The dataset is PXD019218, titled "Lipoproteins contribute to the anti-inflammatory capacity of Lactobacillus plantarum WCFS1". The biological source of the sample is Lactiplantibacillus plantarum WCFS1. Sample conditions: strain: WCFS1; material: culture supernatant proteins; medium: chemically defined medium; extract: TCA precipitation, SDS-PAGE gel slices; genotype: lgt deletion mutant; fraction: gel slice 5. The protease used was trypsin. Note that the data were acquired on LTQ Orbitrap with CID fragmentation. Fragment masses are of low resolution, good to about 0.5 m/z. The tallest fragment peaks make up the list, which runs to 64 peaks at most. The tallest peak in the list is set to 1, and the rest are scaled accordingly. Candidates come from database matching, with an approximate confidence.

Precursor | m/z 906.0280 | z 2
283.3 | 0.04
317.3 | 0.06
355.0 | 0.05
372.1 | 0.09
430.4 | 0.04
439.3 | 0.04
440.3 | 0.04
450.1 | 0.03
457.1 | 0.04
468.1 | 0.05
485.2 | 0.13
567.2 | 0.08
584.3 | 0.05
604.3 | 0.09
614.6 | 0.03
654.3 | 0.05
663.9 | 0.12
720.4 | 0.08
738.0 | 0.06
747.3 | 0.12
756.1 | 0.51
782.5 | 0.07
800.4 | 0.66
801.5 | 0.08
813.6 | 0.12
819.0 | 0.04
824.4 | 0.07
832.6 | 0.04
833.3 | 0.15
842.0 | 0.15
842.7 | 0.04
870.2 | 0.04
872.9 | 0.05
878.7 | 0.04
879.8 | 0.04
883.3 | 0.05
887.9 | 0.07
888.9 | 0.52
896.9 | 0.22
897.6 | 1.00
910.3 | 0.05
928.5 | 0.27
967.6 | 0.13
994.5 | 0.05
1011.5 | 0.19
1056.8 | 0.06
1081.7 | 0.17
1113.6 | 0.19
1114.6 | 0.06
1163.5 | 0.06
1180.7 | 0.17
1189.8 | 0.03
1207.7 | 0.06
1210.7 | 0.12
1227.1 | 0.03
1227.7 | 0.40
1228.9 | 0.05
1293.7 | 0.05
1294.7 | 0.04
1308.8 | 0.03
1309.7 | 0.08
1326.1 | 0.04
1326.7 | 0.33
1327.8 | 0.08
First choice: NADAIVNGKKPVSSLGIK
Assignment confidence: almost certain
Chemical formula: C79H139N23O25
Matched intensity: 54%
Bonds covered: 10 of 17
Organism: Lactiplantibacillus plantarum
Observed mass: 1810.041 Da
Identified fragments: b(4)-NH3 (355.0), b(4) (372.1), a(5) (457.1), b(5)-NH3 (468.1), b(5) (485.2), b(6)-NH3 (567.2), b(6) (584.3), y(6) (604.3), y(13)++ (663.9), y(14)++ (720.4), y(15)++ (756.1), y(8) (800.4), y(8) isotope (801.5), y(16)++ (813.6), b(9) (883.3), p-H2O++ (896.9), y(9) (928.5), b(10)-NH3 (994.5), b(10) (1011.5), y(11) (1113.6), y(11) isotope (1114.6), b(12) (1207.7), y(12)-NH3 (1210.7), y(12) (1227.7), b(13) (1294.7), y(13)-H2O (1308.8), y(13)-NH3 (1309.7), y(13) (1326.7), y(13) isotope (1327.8)